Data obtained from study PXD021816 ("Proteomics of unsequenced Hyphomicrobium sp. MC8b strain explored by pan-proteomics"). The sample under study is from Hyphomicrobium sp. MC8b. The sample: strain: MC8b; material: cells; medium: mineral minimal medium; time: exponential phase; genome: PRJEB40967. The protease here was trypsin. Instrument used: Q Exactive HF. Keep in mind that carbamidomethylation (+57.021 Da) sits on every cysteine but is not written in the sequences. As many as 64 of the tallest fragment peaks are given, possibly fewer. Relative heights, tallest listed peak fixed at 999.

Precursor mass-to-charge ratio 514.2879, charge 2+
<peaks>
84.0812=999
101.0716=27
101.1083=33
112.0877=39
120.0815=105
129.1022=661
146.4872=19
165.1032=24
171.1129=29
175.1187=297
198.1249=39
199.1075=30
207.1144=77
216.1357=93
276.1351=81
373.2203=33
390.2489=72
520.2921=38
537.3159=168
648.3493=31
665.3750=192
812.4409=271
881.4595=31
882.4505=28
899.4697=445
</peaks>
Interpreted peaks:
175.1187	y1
390.2489	y3
537.3159	y4
665.3750	y5
812.4409	y6
899.4697	y7
216.1357	b2
373.2203	y3-NH3
520.2921	y4-NH3
648.3493	y5-NH3
881.4595	y7-H2O
882.4505	y7-NH3
198.1249	b2-H2O
199.1075	b2-NH3
101.1083	a1
276.1351	FQ internal
84.0812	imm K-NH3
101.0716	imm Q
112.0877	imm R-NH3
120.0815	imm F
Peptide candidates:
  KSFQFSKR: 99%
Precursor mass error: +0.2 ppm | Intensity explained: 79%